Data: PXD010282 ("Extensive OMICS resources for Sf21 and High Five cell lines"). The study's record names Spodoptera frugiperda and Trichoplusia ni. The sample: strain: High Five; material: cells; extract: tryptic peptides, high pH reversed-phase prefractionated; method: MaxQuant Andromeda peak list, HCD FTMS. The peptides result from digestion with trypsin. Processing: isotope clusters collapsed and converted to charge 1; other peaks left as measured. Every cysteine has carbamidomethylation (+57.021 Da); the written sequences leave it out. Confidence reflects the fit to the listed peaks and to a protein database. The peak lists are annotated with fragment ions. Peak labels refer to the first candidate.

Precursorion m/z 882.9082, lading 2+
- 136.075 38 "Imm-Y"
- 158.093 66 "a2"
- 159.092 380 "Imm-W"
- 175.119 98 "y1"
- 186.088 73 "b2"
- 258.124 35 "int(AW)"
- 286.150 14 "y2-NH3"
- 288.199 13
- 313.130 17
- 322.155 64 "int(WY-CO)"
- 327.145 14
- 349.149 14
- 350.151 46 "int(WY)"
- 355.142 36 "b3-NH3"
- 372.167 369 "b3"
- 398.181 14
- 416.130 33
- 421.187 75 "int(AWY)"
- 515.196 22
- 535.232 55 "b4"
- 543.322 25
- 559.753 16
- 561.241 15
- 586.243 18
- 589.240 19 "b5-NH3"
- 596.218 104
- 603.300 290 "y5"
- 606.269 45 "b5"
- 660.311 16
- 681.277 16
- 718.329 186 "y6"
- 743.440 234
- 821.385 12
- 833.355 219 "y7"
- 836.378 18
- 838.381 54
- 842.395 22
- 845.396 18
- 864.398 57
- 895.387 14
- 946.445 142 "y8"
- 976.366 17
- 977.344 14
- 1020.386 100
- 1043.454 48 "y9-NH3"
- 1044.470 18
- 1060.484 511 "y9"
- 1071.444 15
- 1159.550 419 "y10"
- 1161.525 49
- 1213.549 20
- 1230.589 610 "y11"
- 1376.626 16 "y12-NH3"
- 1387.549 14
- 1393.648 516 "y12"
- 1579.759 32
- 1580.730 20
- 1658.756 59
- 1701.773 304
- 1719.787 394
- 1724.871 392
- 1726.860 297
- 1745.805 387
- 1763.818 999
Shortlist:
1) NAWYAVNLDDGGWQR | 99%
Calculated monoisotopic mass: 1763.8016 Da; Explained intensity: 53%; Bond coverage: 10 of 14; Precursor neutral mass: 1763.802 Da